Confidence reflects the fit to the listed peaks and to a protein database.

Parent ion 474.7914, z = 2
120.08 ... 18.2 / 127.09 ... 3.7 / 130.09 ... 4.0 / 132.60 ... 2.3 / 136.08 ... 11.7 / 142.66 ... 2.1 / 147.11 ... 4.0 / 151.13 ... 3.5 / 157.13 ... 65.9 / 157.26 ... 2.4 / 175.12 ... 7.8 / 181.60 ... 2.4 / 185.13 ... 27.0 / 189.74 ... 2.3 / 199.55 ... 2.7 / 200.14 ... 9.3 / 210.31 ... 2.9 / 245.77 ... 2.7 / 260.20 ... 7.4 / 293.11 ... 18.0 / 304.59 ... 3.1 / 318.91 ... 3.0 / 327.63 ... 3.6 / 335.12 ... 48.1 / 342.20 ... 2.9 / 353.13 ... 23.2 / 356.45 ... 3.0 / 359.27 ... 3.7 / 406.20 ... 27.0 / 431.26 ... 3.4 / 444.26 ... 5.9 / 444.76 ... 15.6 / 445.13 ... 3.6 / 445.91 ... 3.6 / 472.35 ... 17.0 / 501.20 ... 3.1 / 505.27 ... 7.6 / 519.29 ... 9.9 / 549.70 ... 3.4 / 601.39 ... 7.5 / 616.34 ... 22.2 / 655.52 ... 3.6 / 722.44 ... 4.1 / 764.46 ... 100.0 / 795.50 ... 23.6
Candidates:
1. ALYEIVLK (99%)
Formula: C46H77N9O12 | Calculated monoisotopic mass: 947.5692 Da | Precursor error: -1.0 ppm | Share of listed intensity explained: 55% | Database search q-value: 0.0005 | Measured neutral mass: 947.568 Da | Stretches of unproven order: A1-L2
Marked peaks: [(147.11, "y1 +K"), (260.20, "y2 +L"), (359.27, "y3 +V"), (472.35, "y4 +I"), (601.39, "y5 +E"), (764.46, "y6 +Y"), (185.13, "b2 +AL"), (130.09, "y1-17"), (157.13, "a2"), (293.11, "int. YE"), (342.20, "int. EIV"), (406.20, "int. LYE"), (505.27, "int. YEIV"), (136.08, "Y immonium")]

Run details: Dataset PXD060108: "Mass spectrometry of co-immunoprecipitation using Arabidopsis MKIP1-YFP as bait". Species of origin: Arabidopsis thaliana. Experimental condition: strain: Col-0; extract: anti-YFP co-immunoprecipitate. The proteins underwent trypsin digestion. MS instrument: Q Exactive. These are deconvoluted peaks, so an ion of higher charge, the precursor included, can appear at its 1+ m/z.